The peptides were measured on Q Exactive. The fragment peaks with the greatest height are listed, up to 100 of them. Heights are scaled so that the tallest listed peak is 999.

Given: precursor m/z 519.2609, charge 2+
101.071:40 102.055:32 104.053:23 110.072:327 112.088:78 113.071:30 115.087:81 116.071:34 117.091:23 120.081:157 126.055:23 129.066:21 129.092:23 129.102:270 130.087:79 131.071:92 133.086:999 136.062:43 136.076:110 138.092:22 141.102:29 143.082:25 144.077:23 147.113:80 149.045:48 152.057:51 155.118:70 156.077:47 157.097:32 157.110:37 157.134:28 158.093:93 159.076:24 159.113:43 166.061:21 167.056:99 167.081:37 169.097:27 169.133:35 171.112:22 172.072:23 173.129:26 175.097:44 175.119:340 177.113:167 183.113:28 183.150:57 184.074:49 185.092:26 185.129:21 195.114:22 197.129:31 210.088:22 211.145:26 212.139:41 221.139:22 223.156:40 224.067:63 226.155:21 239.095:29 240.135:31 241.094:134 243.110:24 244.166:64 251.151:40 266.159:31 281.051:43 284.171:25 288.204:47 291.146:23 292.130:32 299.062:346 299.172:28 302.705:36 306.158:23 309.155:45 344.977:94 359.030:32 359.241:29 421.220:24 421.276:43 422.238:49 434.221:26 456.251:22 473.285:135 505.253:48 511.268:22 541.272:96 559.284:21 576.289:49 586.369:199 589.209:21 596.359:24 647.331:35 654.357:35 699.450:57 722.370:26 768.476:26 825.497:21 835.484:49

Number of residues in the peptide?
Number of residues: 9.

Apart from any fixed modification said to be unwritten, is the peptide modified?
Yes, modified as follows: phosphorylation on S3.

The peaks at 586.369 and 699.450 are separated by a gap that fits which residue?
A residue mass of 113.084, that of leucine or isoleucine (L/I), matches the observed gap of 113.081.

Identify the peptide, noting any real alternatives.
NGS[Phospho]ILNALR
Probability: 99%

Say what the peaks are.
m/z 175.119: y1
m/z 288.204: y2
m/z 359.241: y3
m/z 473.285: y4
m/z 586.369: y5
m/z 699.450: y6
m/z 172.072: b2
m/z 157.110: y1-H2O
m/z 158.093: y1-NH3
m/z 768.476: y7-H3PO4
m/z 825.497: y8-H3PO4
m/z 241.094: b3-H3PO4
m/z 144.077: a2
m/z 112.088: imm. R-NH3

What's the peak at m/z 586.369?
m/z 586.369 is identified as y5, representing the last 5 residues (LNALR), charge 1+.

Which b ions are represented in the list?
b2.

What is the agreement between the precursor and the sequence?
Since the calculated m/z is 519.2606, the error works out to +0.6 ppm.